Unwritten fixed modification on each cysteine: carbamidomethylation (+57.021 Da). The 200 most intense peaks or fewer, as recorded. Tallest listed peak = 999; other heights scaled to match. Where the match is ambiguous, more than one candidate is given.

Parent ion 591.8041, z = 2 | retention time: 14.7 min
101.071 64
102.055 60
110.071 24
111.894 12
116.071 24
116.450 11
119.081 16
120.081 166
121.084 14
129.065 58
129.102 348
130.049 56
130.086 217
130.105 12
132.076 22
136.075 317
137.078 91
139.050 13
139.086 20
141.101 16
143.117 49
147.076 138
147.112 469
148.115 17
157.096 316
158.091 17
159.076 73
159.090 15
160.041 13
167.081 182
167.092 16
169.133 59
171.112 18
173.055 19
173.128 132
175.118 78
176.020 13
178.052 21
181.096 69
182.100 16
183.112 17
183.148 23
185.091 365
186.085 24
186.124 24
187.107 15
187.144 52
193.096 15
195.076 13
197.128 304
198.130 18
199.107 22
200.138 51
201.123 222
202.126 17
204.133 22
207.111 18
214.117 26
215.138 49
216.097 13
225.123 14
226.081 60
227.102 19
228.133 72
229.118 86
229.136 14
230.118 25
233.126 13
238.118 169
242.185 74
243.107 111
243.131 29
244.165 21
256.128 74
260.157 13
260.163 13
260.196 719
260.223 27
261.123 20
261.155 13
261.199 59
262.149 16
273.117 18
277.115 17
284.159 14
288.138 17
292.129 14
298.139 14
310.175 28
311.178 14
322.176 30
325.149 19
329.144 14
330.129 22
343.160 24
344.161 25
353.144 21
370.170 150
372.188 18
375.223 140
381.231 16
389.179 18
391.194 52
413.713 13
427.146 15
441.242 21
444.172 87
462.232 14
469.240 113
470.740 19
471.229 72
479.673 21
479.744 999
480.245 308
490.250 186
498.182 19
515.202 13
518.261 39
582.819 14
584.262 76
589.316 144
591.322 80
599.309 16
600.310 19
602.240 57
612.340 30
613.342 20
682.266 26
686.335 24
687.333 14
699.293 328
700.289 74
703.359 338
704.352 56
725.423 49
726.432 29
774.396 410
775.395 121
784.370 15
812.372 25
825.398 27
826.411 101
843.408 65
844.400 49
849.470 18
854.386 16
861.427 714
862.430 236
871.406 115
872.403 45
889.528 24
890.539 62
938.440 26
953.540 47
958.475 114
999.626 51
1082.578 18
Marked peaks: 101.07: imm(Q), 129.10: y1-18, 130.09: y1-17, 130.11: y1-18 isotope, 147.11: y1, 148.12: y1 isotope, 157.10: internal PS-28, 158.09: internal AN-28, 159.08: internal SA, 167.08: internal PS-18, 185.09: internal PS, 186.09: internal AN, 186.12: internal NV-28, 197.13: a2, 198.13: a2 isotope, 201.12: internal DI-28, 202.13: internal DI-28 isotope, 207.11: b2-18, 214.12: internal NV, 225.12: b2, 229.12: internal DI, 238.12: internal PSA-18, 242.19: y2-18, 256.13: internal PSA, 260.20: y2, 273.12: internal SAN, 322.18: b3, 329.14: internal NVD, 330.13: internal VDD, 370.17: internal PSAN, 372.19: internal SANV, 375.22: y3, 391.19: b4-18, 444.17: internal NVDD, 462.23: b5-18, 469.24: internal PSANV, 470.74: y9-18^2, 471.23: y9-17^2, 479.74: y9^2, 480.25: y9^2 isotope, 490.25: y4, 584.26: internal PSANVD, 589.32: y5, 686.34: y6-17, 687.33: y6-17 isotope, 703.36: y6, 774.40: y7, 775.40: y7 isotope, 844.40: y8-17, 861.43: y8, 862.43: y8 isotope, 958.48: y9
Leading candidate: (pyro)-QIPSANVDDIK [99%]
Modified residues: cyclisation to pyroglutamate on the N-terminus
Calculated monoisotopic mass: 1181.5928 Da
Share of listed intensity explained: 66%
Bond coverage: 9 of 10
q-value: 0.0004
Protein: Luminal-binding protein 1 (bip1-1, Q556U6)
Location: 286-296
Measured neutral mass: 1181.594 Da
Stretches of unproven order: Q1-I2

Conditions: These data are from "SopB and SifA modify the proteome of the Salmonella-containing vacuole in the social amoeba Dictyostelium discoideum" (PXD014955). Species listed for the study: Dictyostelium discoideum and Salmonella enterica subsp. enterica serovar Typhimurium str. 14028S. Sample details: fraction: gel slice 3. Digestion enzyme: trypsin. Acquisition details: instrument Q Exactive, fragmentation HCD.